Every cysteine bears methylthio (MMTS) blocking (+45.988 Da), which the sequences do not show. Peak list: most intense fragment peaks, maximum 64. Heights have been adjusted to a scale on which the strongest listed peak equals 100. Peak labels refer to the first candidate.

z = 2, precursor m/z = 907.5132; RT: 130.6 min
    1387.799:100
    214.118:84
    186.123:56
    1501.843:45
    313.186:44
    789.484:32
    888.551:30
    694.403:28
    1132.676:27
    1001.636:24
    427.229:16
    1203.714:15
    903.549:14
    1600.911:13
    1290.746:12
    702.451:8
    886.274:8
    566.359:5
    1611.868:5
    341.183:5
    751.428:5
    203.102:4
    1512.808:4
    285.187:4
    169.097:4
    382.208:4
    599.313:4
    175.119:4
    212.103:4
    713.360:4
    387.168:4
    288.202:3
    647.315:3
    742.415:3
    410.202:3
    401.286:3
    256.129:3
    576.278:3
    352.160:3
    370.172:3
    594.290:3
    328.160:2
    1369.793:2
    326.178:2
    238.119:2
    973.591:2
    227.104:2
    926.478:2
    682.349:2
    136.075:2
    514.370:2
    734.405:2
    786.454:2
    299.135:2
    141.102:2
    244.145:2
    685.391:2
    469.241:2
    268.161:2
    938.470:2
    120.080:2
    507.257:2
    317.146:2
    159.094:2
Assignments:
- 175.119: y1
- 288.202: y2
- 401.286: y3
- 514.370: y4
- 702.451: y6
- 789.484: y7
- 888.551: y8
- 1001.636: y9
- 1132.676: y10
- 1203.714: y11
- 1290.746: y12
- 1387.799: y13
- 694.403: y13^2+
- 1501.843: y14
- 751.428: y14^2+
- 1600.911: y15
- 214.118: b2
- 313.186: b3
- 427.229: b4
- 682.349: b7
- 926.478: b9
- 1369.793: y13-H2O
- 685.391: y13-H2O^2+
- 742.415: y14-H2O^2+
- 410.202: b4-NH3
- 507.257: b5-NH3
- 594.290: b6-NH3
- 186.123: a2
- 212.103: int(NP)
- 238.119: int(PSA-H2O)
- 256.129: int(PSA)
- 299.135: int(NPS)
- 370.172: int(NPSA)
- 387.168: int(PSAM)
Peptide: NVVNPSAMLVSSTLLLR
Probability: 99%
Chemical formula: C79H140N22O24S
Monoisotopic mass: 1813.0132 Da
Precursor error: -0.7 ppm
Matched intensity: 85%
Cleavages seen: 14 of 16
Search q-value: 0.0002
Order taken from the database: N1-V2, S12-T13

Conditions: Species sampled: Paramecium triaurelia. Sample conditions: strain: 51; material: whole cells; time: about 1.5 h before onset of autogamy; extract: anti-FLAG immunoprecipitation. The protein sample was treated with trypsin for digestion. Source instrument: LTQ Orbitrap Elite.